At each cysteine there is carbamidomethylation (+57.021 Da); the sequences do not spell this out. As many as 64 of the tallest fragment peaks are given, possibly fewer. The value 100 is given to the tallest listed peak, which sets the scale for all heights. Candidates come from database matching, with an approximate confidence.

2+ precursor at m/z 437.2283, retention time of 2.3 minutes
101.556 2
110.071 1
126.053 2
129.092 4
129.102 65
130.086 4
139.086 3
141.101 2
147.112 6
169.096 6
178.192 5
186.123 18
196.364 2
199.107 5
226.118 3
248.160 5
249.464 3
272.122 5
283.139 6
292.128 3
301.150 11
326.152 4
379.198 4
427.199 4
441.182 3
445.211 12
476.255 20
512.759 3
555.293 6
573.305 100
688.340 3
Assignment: GKDPPMTK
Match probability: 0.99
Modifications: none | Calculated monoisotopic mass: 872.4426 Da | Share of listed intensity explained: 83% | Cleavages seen: 6 of 7 | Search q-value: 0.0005 | Observed mass: 872.442 Da | Stretches of unproven order: G1-K2
Marked peaks: 147.112 is y1, 248.160 is y2, 379.198 is y3, 476.255 is y4, 573.305 is y5, 688.340 is y6, 186.123 is b2, 301.150 is b3, 129.102 is y1-H2O, 130.086 is y1-NH3, 555.293 is y5-H2O, 169.096 is b2-NH3, 283.139 is b3-H2O, 326.152 is int. PPM, 427.199 is int. PPMT, 441.182 is int. DPPM

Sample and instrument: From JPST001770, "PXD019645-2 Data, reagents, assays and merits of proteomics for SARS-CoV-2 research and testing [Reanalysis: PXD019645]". The protein sample was treated with trypsin for digestion. MS instrument: Orbitrap Fusion Lumos.